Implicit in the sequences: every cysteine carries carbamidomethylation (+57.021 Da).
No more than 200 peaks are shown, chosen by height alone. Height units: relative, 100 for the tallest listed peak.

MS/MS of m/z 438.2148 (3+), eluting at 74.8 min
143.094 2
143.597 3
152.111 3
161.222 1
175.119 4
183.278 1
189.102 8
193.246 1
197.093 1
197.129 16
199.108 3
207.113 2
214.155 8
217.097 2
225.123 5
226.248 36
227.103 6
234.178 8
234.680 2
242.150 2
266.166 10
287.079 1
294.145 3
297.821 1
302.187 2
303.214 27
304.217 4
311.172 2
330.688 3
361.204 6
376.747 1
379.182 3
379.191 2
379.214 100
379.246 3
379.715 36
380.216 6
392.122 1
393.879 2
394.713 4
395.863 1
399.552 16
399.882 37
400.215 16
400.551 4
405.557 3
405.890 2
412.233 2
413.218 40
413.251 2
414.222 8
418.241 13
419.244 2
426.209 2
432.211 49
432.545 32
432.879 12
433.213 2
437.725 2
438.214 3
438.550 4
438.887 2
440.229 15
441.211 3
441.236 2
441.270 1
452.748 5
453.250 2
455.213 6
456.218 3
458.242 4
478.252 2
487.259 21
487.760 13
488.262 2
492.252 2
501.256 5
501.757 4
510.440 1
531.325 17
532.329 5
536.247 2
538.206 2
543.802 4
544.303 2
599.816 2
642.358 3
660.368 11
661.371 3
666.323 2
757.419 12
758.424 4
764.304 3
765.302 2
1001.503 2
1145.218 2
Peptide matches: {"QLS(+79.97)FPELDKR": "firm, 99%"}
Chemical formula: C55H90N15O20P
Monoisotopic mass: 1311.6224 Da
Precursor mass error: +0.1 ppm
Share of listed intensity explained: 62%
Bond coverage: 8 of 9
Labelled peaks: 143.597 = y2-NH3++ | 152.111 = y2++ | 175.119 = y1 | 199.108 = int PE-CO | 214.155 = a2 | 225.123 = b2-NH3 | 227.103 = int PE | 242.150 = b2 | 266.166 = y4++ | 303.214 = y2 | 304.217 = y2 isotope | 311.172 = b3-H3PO4 | 330.688 = y5++ | 379.214 = y6++ | 379.715 = y6++ isotope | 380.216 = y6++ 2nd isotope | 392.122 = b3-NH3 | 405.557 = precursor-H3PO4+++ | 405.890 = precursor-H3PO4+++ isotope | 418.241 = y3 | 419.244 = y3 isotope | 432.211 = precursor-H2O+++ | 432.545 = precursor-H2O+++ isotope | 432.879 = precursor-H2O+++ 2nd isotope | 433.213 = precursor-H2O+++ 3rd isotope | 438.214 = precursor+++ | 438.550 = precursor+++ isotope | 438.887 = precursor+++ 2nd isotope | 452.748 = y7++ | 453.250 = y7++ isotope | 455.213 = int PELD | 456.218 = int PELD isotope | 458.242 = b4-H3PO4 | 487.259 = y8-H3PO4++ | 487.760 = y8-H3PO4++ isotope | 488.262 = y8-H3PO4++ 2nd isotope | 531.325 = y4 | 532.329 = y4 isotope | 536.247 = y8++ | 538.206 = b4-H2O | 543.802 = y9-H3PO4++ | 544.303 = y9-H3PO4++ isotope | 642.358 = y5-H2O | 660.368 = y5 | 661.371 = y5 isotope | 757.419 = y6 | 758.424 = y6 isotope | 764.304 = b6-H2O | 765.302 = b6-H2O isotope

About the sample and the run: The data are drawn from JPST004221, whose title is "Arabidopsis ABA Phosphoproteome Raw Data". Species: Arabidopsis thaliana. Recorded for this sample: strain: Col-0; genotype: wild type; material: root; treatment: abscisic acid (ABA); dose: 50 µM; time: 0 min; extract: phosphopeptide enrichment (HAMMOC). Digestion was done with trypsin. Acquisition: HCD on Q Exactive.